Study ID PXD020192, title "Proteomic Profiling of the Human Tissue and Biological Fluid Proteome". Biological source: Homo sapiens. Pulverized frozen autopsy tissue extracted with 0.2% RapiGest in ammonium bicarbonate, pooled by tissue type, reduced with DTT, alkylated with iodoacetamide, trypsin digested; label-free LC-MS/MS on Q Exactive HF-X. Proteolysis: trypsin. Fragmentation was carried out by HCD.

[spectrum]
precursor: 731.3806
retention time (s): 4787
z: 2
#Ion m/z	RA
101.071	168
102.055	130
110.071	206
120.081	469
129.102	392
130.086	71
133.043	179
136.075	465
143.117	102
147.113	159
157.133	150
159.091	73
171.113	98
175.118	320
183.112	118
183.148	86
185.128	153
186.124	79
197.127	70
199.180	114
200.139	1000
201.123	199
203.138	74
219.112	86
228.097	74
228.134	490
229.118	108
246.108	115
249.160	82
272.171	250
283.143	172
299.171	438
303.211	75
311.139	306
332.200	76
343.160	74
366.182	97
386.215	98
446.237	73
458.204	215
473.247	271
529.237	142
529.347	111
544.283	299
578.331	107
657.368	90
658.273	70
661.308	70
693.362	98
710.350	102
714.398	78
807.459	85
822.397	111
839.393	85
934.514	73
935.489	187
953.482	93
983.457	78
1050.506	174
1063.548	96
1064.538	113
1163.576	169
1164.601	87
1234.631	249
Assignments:
imm. E 102.055
imm. F 120.081
y(1)-H2O 129.102
y(1)-NH3 130.086
y(1) 147.113
a(2) 200.139
b(2) 228.134
b(3) 299.171
y(5) 578.331
y(6) 693.362
y(7) 822.397
y(8) 935.489
y(9) 1050.506
y(11) 1234.631
Likeliest peptide: (cam)-GLALDLEDGNFLK (confidence 65%)
Observed mass: 1460.747 Da